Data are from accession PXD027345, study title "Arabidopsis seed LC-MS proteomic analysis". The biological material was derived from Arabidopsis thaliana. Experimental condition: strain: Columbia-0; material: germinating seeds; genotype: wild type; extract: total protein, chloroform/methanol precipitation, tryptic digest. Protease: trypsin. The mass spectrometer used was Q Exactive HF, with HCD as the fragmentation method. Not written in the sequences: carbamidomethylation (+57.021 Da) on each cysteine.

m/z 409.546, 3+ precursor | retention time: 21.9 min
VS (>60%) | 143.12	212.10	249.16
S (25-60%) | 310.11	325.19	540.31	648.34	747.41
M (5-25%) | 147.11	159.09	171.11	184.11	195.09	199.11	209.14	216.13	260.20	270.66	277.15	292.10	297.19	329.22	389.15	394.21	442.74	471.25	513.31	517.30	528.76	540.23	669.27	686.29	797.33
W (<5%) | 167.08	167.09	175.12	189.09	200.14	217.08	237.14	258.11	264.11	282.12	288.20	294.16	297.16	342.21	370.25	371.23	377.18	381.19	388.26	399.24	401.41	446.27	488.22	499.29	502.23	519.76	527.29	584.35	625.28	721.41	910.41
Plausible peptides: {"GLDGHVMEQLK": "99%"}
Modifications: none; Molecular formula: C52H87N15O17S; Theoretical neutral mass: 1225.6125 Da; Explained intensity: 40%; Bond coverage: 9 of 10; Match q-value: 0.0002; Order not fixed by the main ion series: G1-L2
Peak identities: y1 147.11, y2 260.20, y3 388.26, y4 517.30, y5 648.34, y6 747.41, y7(2+) 442.74, y8(2+) 471.25, y9(2+) 528.76, b2 171.11, y3-H2O 370.25, y3-NH3 371.23, y4-H2O 499.29, y9-H2O(2+) 519.76, a2 143.12, int(GHV) 294.16, int(DGH) 310.11, int(MEQ) 389.15, int(VMEQ) 488.22, int(MEQL) 502.23